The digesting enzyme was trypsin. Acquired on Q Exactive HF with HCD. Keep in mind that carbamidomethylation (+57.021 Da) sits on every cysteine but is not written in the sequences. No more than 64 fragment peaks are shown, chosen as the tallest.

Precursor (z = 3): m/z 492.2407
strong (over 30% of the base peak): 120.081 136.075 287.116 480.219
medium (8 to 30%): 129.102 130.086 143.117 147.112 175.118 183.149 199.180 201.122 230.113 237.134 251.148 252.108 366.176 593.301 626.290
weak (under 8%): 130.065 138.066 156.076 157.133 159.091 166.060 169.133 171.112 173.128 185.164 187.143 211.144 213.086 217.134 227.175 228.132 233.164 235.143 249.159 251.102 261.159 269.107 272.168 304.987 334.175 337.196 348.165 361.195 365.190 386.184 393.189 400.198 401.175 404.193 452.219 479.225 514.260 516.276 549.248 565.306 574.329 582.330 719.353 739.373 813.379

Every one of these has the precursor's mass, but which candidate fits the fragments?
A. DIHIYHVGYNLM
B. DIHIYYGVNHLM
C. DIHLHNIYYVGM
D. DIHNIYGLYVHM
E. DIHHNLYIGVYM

Choice D (DIHNIYGLYVHM).

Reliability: 99%
Peak assignments: imm(Y) (136.075), a2 (201.122), y2-H2O (269.107), y2 (287.116), internal-IYG (334.175), b3-H2O (348.165), internal-IHN (365.190), b3 (366.176), y3 (386.184), internal-YVH (400.198), b4 (480.219), y4 (549.248), a5 (565.306), b5 (593.301), y6 (719.353), b7 (813.379)